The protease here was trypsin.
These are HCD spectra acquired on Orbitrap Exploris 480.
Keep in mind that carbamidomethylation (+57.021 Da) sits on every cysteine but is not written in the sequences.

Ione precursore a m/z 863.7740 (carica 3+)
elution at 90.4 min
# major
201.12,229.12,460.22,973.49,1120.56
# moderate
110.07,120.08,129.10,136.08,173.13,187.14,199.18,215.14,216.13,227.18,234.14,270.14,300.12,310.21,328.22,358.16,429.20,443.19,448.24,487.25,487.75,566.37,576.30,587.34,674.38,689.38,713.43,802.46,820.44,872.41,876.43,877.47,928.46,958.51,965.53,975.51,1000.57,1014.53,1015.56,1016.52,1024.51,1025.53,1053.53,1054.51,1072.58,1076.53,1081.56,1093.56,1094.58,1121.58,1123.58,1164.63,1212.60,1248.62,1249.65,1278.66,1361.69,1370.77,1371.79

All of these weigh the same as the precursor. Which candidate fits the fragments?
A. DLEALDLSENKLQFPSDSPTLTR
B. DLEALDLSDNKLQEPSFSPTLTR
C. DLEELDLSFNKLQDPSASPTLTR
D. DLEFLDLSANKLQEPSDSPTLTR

The answer is A. The b and y ion matches total 12 for A, 6 for B, 4 for C and 7 for D.

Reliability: confident
Ions assigned: 973.49 (y9), 1120.56 (y10), 201.12 (a2), 229.12 (b2), 460.22 (int. QFPS), 674.38 (y6), 358.16 (b3), 120.08 (F immonium), 429.20 (b4), 487.25 (y9^2), 587.34 (y5), 1248.62 (y11), 876.43 (y8), 1361.69 (y12), 300.12 (int. PSD), 958.51 (y17-NH3^2), 1024.51 (y18^2)